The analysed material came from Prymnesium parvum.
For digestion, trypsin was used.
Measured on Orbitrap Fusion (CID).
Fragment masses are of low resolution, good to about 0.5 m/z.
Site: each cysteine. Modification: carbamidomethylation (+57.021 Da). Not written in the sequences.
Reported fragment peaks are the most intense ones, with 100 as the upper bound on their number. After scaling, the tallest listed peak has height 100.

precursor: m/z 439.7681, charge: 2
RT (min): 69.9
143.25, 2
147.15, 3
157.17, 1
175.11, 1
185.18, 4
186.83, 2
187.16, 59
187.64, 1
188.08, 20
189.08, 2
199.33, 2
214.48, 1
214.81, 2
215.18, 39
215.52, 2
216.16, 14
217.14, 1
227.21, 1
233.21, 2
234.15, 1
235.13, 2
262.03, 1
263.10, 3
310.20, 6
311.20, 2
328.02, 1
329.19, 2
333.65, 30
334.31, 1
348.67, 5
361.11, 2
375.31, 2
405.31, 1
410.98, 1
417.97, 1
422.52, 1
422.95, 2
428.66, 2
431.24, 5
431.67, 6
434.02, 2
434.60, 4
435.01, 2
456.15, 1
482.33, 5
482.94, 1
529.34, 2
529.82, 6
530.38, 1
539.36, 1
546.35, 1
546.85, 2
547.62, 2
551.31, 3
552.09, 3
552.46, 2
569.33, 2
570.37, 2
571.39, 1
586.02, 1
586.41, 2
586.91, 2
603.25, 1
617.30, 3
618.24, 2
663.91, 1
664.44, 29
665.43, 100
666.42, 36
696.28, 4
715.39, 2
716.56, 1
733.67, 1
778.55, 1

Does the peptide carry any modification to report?
Modifications to report: none.

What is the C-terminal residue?
Lysine, i.e. K.

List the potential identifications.
TILQLYK
Match probability: 0.98

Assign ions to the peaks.
147.15 is y1; 187.16 is a2; 215.18 is b2; 569.33 is b5; 664.44 is y5